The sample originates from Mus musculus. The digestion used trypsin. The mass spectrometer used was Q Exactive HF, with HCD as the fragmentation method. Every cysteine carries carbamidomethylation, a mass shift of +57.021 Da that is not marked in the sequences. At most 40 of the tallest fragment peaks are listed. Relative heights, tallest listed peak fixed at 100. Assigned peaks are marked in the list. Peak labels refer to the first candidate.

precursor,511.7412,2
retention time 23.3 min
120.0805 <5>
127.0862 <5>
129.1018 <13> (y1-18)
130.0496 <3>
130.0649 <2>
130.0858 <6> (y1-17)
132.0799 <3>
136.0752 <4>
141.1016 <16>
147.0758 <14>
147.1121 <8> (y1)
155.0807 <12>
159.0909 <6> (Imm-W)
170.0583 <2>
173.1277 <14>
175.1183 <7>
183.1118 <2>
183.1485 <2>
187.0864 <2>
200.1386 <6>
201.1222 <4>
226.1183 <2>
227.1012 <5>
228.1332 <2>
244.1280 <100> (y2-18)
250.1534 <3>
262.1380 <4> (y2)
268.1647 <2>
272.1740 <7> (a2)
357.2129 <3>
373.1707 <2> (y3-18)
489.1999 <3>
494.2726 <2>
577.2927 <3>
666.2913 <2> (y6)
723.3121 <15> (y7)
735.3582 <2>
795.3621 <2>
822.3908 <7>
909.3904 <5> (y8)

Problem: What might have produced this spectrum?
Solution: IWGSSTEDK
P(correct): 99%

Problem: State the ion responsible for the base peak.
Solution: The annotation at m/z 244.1280 is y2-18, which stands for the last 2 residues (DK), charge 1+ after loss of water.

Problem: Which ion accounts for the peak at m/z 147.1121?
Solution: m/z 147.1121 corresponds to y1, i.e. the last residue (K), charge 1+.

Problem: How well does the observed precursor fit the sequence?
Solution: Error in ppm: -3.7 (calculated m/z 511.7431).